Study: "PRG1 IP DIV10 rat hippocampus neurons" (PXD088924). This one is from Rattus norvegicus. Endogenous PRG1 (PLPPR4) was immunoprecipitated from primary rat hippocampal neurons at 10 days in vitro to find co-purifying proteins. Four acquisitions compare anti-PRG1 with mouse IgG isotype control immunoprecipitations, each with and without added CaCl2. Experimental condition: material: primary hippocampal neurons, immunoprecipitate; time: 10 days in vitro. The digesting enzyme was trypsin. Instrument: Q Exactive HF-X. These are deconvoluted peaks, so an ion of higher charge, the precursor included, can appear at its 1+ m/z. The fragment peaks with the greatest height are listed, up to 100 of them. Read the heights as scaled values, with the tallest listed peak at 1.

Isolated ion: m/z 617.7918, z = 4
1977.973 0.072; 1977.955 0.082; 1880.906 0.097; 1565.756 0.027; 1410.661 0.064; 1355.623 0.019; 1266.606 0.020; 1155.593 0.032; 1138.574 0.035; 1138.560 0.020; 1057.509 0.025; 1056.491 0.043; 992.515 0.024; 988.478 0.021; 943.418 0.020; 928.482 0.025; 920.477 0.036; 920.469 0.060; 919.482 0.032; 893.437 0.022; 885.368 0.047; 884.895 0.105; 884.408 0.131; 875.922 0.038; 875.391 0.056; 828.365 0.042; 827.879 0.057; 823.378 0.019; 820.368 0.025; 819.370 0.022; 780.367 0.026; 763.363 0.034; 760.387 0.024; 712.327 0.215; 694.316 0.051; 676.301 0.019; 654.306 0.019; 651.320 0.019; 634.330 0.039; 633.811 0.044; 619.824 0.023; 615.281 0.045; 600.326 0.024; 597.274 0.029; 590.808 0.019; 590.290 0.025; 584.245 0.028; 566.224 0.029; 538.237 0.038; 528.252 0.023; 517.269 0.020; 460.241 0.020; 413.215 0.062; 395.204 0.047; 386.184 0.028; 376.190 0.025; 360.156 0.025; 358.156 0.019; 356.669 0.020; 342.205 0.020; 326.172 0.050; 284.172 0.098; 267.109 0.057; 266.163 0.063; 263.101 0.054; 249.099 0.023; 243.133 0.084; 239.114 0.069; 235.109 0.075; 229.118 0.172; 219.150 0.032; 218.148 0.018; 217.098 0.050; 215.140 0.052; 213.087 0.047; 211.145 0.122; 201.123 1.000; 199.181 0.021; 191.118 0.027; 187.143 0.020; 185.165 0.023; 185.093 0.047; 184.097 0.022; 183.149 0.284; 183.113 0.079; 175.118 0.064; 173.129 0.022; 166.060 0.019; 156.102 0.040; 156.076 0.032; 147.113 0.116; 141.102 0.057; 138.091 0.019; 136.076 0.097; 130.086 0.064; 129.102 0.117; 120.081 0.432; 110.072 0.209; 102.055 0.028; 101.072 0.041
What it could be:
  DLFDPIIEDRHGGYQPSDEHK, 99%
Modified residues: none; Calculated mass: 2467.1404 Da; Bonds covered: 13 of 20; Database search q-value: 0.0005; Protein match: Creatine kinase B-type (Ckb, P07335); Position in protein: 87-107
Identified fragments: imm(Q) at 101.07, imm(E) at 102.06, imm(H) at 110.07, imm(F) at 120.08, y1-H2O+ at 129.10, y1-NH3+ at 130.09, imm(Y) at 136.08, y1+ at 147.11, PI-CO internal at 183.15, PS internal at 185.09, a2+ at 201.12, PI internal at 211.15, DP internal at 213.09, IE-CO internal at 215.14, b2+ at 229.12, EH-CO internal at 239.11, IE internal at 243.13, EH-H2O internal at 249.10, y2-H2O+ at 266.16, EH internal at 267.11, y2+ at 284.17, DPI internal at 326.17, y6++ at 356.67, FDP internal at 360.16, b3+ at 376.19, y3-H2O+ at 395.20, y3+ at 413.22, y4+ at 528.25, EDRH internal at 538.24, PSDEH internal at 566.22, y5-H2O+ at 597.27, y5+ at 615.28, y6-H2O+ at 694.32, y6+ at 712.33, y14-NH3++ at 819.37, y7-NH3+ at 823.38, y14++ at 827.88, y15-H2O++ at 875.39, y15++ at 884.41, y12+ at 1410.66, y16+ at 1880.91, y17+ at 1977.96